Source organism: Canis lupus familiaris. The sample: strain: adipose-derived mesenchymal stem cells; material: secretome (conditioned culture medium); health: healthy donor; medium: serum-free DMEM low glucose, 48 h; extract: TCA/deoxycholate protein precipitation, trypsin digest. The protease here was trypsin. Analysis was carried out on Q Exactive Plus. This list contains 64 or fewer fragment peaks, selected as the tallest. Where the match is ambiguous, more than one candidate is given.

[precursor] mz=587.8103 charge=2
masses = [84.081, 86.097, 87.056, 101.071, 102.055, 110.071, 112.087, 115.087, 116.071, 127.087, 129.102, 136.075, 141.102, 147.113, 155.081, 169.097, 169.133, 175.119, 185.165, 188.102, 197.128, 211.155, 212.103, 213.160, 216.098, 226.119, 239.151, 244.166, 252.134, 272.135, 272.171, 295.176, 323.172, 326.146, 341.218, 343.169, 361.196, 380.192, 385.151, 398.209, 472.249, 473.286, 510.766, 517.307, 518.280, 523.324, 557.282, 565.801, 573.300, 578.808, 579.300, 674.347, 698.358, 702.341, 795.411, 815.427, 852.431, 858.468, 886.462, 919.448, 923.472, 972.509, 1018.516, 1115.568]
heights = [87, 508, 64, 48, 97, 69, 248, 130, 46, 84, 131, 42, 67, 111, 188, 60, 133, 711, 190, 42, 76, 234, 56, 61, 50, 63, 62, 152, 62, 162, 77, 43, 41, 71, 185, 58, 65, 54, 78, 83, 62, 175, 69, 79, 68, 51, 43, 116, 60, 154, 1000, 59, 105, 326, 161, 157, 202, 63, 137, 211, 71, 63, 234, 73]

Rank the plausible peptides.
RVSETELANR
Assignment confidence: 99%

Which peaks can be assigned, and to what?
86.097 imm L/I; 87.056 imm N; 102.055 imm E; 112.087 imm R-NH3; 175.119 y1; 239.151 b2-NH3; 272.135 y2-NH3; 343.169 y3-NH3; 472.249 b4; 473.286 y4; 573.300 b5; 578.808 precursor-H2O^2; 579.300 precursor-NH3^2; 674.347 a6; 702.341 b6; 815.427 b7; 858.468 a8; 886.462 b8; 919.448 y8; 1018.516 y9

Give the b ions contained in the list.
b4, b5, b6, b7 and b8.